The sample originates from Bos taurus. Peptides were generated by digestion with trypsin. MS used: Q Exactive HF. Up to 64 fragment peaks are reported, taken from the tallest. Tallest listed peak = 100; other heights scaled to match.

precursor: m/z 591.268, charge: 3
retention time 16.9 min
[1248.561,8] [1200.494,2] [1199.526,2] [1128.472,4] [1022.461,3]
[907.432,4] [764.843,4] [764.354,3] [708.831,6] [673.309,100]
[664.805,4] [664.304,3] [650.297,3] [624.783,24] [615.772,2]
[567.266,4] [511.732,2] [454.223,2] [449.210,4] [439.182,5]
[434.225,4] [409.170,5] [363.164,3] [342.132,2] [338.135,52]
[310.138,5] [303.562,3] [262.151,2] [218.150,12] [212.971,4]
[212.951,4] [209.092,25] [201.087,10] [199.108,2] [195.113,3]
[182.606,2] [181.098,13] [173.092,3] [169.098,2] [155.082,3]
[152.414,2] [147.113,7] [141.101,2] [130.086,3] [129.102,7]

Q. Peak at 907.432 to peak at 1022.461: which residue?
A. The difference is 115.029, which corresponds to aspartate (D), residue mass 115.027.

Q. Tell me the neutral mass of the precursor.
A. The calculation (m/z − 1.00728) × 3 returns 1770.782 Da.

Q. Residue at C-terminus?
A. That is lysine (K).

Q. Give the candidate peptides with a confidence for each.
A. EPEAPPEDKESESEAK, firm

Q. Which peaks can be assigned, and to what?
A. 129.102: y1-H2O; 130.086: y1-NH3; 141.101: int AP-CO; 147.113: y1; 169.098: int AP; 173.092: int EA-CO; 195.113: int PP; 199.108: a2; 201.087: int EA; 209.092: b2-H2O; 218.150: y2; 338.135: b3-H2O; 342.132: int PED; 409.170: b4-H2O; 434.225: y4; 439.182: int PPED; 454.223: y8++; 511.732: y9++; 615.772: y11-H2O++; 624.783: y11++; 650.297: y6; 664.304: y12-H2O++; 664.805: y12-NH3++; 673.309: y12++; 708.831: y13++; 764.354: y14-H2O++; 764.843: y14-NH3++; 907.432: y8; 1022.461: y9; 1248.561: y11

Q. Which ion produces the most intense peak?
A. m/z 673.309 corresponds to y12++, i.e. the last 12 residues (PPEDKESESEAK), charge 2+.

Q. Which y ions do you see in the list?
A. y1, y2, y4, y6, y8, y9, y11, y12 and y13.

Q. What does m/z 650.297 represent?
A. What appears at m/z 650.297 is y6, namely the last 6 residues (SESEAK), charge 1+.